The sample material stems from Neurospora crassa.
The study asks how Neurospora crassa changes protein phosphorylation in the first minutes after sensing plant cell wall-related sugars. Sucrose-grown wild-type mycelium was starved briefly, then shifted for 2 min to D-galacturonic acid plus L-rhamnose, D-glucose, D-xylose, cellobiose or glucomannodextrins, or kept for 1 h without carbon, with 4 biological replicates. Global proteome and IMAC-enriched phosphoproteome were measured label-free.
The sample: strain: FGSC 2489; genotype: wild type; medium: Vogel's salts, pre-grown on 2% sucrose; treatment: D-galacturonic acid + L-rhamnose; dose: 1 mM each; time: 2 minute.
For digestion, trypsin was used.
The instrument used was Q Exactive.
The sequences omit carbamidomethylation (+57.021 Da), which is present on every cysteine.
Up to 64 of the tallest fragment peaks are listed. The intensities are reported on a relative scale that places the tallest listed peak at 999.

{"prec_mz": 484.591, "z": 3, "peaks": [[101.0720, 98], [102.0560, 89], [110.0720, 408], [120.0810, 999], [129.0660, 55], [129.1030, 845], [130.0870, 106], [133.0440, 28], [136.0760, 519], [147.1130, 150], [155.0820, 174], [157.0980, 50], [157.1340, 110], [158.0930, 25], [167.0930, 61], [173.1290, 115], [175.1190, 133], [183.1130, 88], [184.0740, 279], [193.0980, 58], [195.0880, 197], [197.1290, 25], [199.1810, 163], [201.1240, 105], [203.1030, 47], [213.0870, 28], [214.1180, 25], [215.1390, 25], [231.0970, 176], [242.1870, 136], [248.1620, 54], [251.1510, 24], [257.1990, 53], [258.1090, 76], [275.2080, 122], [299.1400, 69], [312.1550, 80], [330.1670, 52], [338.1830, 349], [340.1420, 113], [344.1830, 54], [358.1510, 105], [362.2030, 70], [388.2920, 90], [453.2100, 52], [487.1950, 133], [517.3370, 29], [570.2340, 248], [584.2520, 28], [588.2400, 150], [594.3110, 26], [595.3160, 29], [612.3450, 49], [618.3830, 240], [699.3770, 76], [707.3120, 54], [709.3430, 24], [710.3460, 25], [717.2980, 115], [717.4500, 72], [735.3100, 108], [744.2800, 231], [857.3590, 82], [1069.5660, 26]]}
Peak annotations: 147.11 -> y1 +K, 275.21 -> y2 +K, 388.29 -> y3 +L, 517.34 -> y4 +E, 618.38 -> y5 +T, 717.45 -> y6 +V, 195.09 -> b2 +HG, 358.15 -> b3 +Y, 487.20 -> b4 +E, 588.24 -> b5 +T, 735.31 -> b6 +F, 129.10 -> y1-H2O, 130.09 -> y1-NH3, 257.20 -> y2-H2O, 340.14 -> b3-H2O, 570.23 -> b5-H2O, 717.30 -> b6-H2O, 167.09 -> a2, 707.31 -> a6, 173.13 -> int(VT-CO), 183.11 -> int(VT-H2O), 201.12 -> int(VT), 203.10 -> int(ET-CO), 213.09 -> int(ET-H2O), 231.10 -> int(ET), 242.19 -> int(LK), 312.16 -> int(VTE-H2O), 330.17 -> int(VTE), 344.18 -> int(TEL), 102.06 -> Imm-E, 110.07 -> Imm-H, 120.08 -> Imm-F, 136.08 -> Imm-Y
Matches:
#1 HGYETFVTELKK 99%
Mods: none; Calculated monoisotopic mass: 1450.7456 Da; Share of listed intensity explained: 70%; Backbone bonds with an ion: 10 of 11; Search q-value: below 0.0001; Protein match: Anthranilate synthase component I (trp-2, F5HB18); Protein's organism: Neurospora crassa; Precursor neutral mass: 1450.751 Da; Residues whose order the peaks leave open: H1-G2